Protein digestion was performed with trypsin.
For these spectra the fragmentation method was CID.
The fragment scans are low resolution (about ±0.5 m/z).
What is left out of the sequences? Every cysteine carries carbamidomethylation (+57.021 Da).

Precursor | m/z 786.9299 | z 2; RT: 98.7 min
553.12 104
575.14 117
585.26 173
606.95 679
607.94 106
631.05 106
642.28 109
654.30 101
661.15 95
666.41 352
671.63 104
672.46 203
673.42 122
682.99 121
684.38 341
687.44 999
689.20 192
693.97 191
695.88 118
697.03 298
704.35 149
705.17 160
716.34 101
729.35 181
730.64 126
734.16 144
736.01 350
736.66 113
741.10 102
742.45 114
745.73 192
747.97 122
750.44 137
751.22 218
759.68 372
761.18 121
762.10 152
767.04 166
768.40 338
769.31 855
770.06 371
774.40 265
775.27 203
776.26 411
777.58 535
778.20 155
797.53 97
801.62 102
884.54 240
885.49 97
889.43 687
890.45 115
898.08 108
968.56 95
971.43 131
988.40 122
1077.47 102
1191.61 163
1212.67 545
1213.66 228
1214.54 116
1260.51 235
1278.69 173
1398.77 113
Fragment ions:
689.20 → y6
776.26 → y7
889.43 → y8
988.40 → y9
585.26 → b6
684.38 → b7
797.53 → b8
884.54 → b9
1191.61 → b12
1278.69 → b13
666.41 → b7-H2O
777.58 → precursor-H2O^2
885.49 → b9 isotope
890.45 → y8 isotope
Hits:
  LSLLGTVLSSGYSLY, 99%
PTMs: none
Elemental formula: C73H117N15O23
Precursor error: +0.4 ppm
Intensity explained: 26%
Precursor neutral mass: 1571.845 Da
Order taken from the database: L1-T6, S10-Y12, L14-Y15